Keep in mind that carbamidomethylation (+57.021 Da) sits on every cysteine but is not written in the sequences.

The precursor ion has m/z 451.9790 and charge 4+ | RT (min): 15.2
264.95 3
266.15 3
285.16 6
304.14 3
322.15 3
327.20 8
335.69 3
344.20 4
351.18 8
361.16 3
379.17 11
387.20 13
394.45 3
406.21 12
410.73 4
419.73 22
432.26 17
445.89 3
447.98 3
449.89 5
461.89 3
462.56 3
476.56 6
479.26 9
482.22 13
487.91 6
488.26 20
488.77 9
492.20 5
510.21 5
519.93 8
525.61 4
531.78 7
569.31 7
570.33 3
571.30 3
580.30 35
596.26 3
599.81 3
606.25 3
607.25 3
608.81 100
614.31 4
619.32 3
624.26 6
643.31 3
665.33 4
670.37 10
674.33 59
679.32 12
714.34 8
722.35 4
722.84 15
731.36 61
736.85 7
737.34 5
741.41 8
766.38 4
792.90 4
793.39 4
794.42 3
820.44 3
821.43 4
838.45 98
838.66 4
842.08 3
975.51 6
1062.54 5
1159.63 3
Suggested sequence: MVINMGPSHPATHGTVR
Reliability: 99%
Modified residues: none; Theoretical neutral mass: 1803.8872 Da; Explained intensity: 79%; Cleavages seen: 12 of 16; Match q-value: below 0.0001; From protein: NADH-quinone oxidoreductase subunit D (nuoD, Q1D8S7); Precursor neutral mass: 1803.887 Da
Fragment ions: y5^2+ at 285.16; PSH-18 internal at 304.14; PSH internal at 322.15; VIN internal at 327.20; y6^2+ at 335.69; b3 at 344.20; GPSH internal at 379.17; y11^3+ at 387.20; y15^4+ at 394.45; y12^3+ at 406.21; y8-18^2+ at 410.73; y8^2+ at 419.73; y4 at 432.26; y13^3+ at 449.89; y9-18^2+ at 479.26; y14^3+ at 487.91; y9^2+ at 488.26; y15^3+ at 525.61; y10^2+ at 531.78; y5 at 569.31; y11-18^2+ at 571.30; y11^2+ at 580.30; y12-18^2+ at 599.81; y12^2+ at 608.81; y13-18^2+ at 665.33; y6 at 670.37; y13^2+ at 674.33; y14-18^2+ at 722.35; y14-17^2+ at 722.84; y14^2+ at 731.36; y7 at 741.41; y8-18 at 820.44; y8-17 at 821.43; y8 at 838.45; y9 at 975.51; y10 at 1062.54

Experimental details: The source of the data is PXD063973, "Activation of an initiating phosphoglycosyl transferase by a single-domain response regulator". The sample material stems from Myxococcus xanthus DK 1622. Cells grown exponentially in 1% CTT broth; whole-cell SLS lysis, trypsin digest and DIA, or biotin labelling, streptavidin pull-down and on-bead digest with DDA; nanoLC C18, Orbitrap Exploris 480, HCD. Cleavage enzyme: trypsin. Precursors were fragmented using HCD; instrument: Orbitrap Exploris 480.